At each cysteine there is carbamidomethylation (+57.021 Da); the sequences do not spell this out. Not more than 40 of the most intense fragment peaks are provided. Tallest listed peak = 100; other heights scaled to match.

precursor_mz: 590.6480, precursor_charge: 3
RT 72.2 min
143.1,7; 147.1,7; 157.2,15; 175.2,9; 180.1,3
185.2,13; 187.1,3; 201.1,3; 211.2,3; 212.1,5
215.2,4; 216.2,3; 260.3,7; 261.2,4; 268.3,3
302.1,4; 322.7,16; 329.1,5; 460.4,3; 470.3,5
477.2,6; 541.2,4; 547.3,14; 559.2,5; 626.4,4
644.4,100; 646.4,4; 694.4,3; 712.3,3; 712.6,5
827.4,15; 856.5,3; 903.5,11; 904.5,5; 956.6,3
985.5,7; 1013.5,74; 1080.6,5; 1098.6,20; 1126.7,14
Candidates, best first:
1. IRLEAEDEGIPSTAIR - 0.99
Mods: none | Formula: C75H128N22O27 | Calculated mass: 1768.9319 Da | Precursor mass error: -5.5 ppm | Intensity explained: 64% | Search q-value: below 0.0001 | Observed mass: 1768.922 Da
Labelled peaks: y1 175.2, y3++ 180.1, y4 460.4, y5 547.3, y6 644.4, y6++ 322.7, b6 712.6, b7 827.4, b8 956.6, b9 1013.5, b10 1126.7, y1-H2O 157.2, y6-H2O 626.4

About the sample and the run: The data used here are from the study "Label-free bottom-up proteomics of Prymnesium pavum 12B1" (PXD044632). Biological source: Prymnesium parvum. The digest was prepared with trypsin. Instrument used: Orbitrap Fusion. Fragmentation used: HCD. MS2 resolution: low (0.5 m/z tolerance).